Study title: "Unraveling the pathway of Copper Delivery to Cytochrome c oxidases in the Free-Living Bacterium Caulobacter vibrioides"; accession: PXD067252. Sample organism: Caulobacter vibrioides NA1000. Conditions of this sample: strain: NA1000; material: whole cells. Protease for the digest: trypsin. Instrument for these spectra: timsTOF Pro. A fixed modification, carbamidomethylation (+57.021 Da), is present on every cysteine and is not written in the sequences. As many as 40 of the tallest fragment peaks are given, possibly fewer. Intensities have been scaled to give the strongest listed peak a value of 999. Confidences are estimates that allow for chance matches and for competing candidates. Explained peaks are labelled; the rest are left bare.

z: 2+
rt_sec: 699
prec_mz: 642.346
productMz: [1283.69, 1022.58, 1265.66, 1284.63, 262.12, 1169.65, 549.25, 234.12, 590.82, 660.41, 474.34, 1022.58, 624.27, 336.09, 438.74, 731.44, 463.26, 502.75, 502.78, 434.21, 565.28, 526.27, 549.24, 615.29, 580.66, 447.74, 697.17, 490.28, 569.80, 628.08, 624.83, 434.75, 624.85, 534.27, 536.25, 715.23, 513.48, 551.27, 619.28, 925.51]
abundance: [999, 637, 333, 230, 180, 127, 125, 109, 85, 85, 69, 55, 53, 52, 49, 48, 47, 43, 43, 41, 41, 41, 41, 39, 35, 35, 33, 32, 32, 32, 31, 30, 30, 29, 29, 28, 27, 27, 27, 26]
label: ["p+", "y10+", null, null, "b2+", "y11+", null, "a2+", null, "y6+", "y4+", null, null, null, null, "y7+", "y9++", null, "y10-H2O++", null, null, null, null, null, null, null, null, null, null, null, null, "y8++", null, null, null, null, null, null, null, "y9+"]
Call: NFPGHAADKKAK, very strong, 99%
PTMs: none | Elemental formula: C57H90N18O16 | Calculated mass: 1282.6782 Da | Cleavages seen: 7 of 11 | Protein: Small ribosomal subunit protein uS19 (rpsS, B8H4D8) | Protein positions: 79-90 | Taxon: Caulobacter vibrioides | Order not fixed by the main ion series: A7-D8, K9-K12